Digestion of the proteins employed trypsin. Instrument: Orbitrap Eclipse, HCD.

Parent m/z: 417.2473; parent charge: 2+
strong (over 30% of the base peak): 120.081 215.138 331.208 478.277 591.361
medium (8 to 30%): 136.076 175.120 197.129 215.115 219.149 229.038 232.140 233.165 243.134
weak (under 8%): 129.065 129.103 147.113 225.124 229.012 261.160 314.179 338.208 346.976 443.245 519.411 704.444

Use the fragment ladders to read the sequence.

The precursor has m/z 417.2473 and charge 2+, which gives a neutral mass of 832.480 Da.

y ladder, starting at 19.018 for water plus a proton, read from the C-terminus:
y1 175.120: +156.102 = R
y2 232.140: +57.020 = G
y3 331.208: +99.068 = V
y4 478.277: +147.069 = F
y5 591.361: +113.084 = L/I
y6 704.444: +113.083 = L/I
Whole peptide (MH+) minus the last y ion: 129.04 = E

Sequence matched: ELIFVGR (theoretical mass 832.481 Da). The masses do not tell L from I, so that choice is not read from the ladders.

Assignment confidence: confident, 99%
Labelled peaks:
* 120.081 = imm F
* 175.120 = y1
* 215.115 = y2-NH3
* 215.138 = a2
* 225.124 = b2-H2O
* 232.140 = y2
* 233.165 = IF-CO internal
* 243.134 = b2
* 261.160 = IF internal
* 314.179 = y3-NH3
* 331.208 = y3
* 338.208 = b3-H2O
* 478.277 = y4
* 591.361 = y5
* 704.444 = y6